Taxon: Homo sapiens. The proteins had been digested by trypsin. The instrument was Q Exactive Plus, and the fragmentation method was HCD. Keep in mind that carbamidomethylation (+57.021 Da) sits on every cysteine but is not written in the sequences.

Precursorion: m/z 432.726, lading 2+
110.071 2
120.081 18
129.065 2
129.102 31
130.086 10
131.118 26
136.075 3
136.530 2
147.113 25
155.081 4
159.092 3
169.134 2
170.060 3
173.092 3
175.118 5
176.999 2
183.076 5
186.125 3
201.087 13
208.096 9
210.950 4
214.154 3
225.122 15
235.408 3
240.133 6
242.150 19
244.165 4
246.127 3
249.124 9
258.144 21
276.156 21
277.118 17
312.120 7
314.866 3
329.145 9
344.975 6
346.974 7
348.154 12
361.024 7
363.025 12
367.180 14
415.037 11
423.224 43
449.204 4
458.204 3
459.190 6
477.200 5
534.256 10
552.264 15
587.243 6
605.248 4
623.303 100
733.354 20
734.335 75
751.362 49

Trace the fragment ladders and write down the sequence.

Precursor m/z 432.726 at 2+ works out to 863.437 Da neutral mass.

Reading the y ions from the C-terminus, with water plus a proton (19.018) as the start:
y1 147.113: +128.095 = K
y2 276.156: +129.043 = E
y3 423.224: +147.068 = F
y4 552.264: +129.040 = E
y5 623.303: +71.039 = A
y6 751.362: +128.059 = Q
Remainder from the last y ion to MH+: 113.08 = L/I

IQAEFEK is the matched peptide, and its calculated mass is 863.439 Da. Telling L from I takes more than these masses.

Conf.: almost certain
Matched peaks: 120.081: Imm-F, 129.102: y_1-H2O+, 130.086: y_1-NH3+, 147.113: y_1+, 173.092: int AE-CO, 183.076: int AE-H2O, 201.087: int AE, 214.154: a_2+, 225.122: b_2-NH3+, 242.150: b_2+, 249.124: int EF-CO, 258.144: y_2-H2O+, 276.156: y_2+, 277.118: int EF, 329.145: int QAE, 348.154: int AEF, 367.180: y_6-H2O++, 423.224: y_3+, 477.200: int AEFE, 534.256: y_4-H2O+, 552.264: y_4+, 623.303: y_5+, 733.354: y_6-H2O+, 734.335: y_6-NH3+, 751.362: y_6+